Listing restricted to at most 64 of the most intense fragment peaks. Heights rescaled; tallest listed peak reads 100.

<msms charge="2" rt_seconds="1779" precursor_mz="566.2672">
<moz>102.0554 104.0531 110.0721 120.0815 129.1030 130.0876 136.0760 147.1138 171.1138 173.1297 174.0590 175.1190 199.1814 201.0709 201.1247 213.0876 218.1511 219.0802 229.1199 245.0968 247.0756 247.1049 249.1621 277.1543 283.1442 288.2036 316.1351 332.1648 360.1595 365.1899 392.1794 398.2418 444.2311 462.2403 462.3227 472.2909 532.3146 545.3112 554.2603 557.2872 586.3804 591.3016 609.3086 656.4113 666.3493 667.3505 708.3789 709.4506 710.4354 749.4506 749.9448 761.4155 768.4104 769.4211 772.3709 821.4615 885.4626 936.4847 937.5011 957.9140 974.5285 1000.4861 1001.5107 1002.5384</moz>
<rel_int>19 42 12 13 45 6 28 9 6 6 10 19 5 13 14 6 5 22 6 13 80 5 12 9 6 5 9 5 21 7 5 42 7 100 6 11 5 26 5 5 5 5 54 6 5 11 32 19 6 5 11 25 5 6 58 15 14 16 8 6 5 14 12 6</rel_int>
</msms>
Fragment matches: 147.1138 = y1 +K, 218.1511 = y2 +A, 365.1899 = y3 +M(ox), 462.2403 = y4 +P, 609.3086 = y5 +F, 772.3709 = y6 +Y, 885.4626 = y7 +I, 1000.4861 = y8 +D, 247.0756 = b2 +MD, 360.1595 = b3 +I, 129.1030 = y1-H2O, 130.0876 = y1-NH3, 201.1247 = y2-NH3, 398.2418 = y4-CH4SO, 444.2311 = y4-H2O, 545.3112 = y5-CH4SO, 708.3789 = y6-CH4SO, 821.4615 = y7-CH4SO, 936.4847 = y8-CH4SO, 219.0802 = a2, 332.1648 = a3, 229.1199 = int DI, 245.0968 = int PM(ox), 249.1621 = int IY-CO, 277.1543 = int IY, 316.1351 = int PM(ox)A, 104.0531 = immonium M, 120.0815 = immonium F, 136.0760 = immonium Y
Sequence: MDIYFPM(ox)AK, confident, 99%
Formula: C52H78N10O14S2
Mass error: +5.1 ppm

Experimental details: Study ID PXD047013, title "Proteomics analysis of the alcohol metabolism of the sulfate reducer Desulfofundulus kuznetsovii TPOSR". The analysed material came from Desulfofundulus sp. TPOSR. Recorded for this sample: strain: TPOSR (DSM 110707); genome: GCF_011393055.1; material: cells; treatment: lactate (20 mM) as electron donor; time: mid-exponential phase. Proteins were proteolysed with trypsin. MS/MS on Orbitrap Exploris 480, fragmentation by HCD.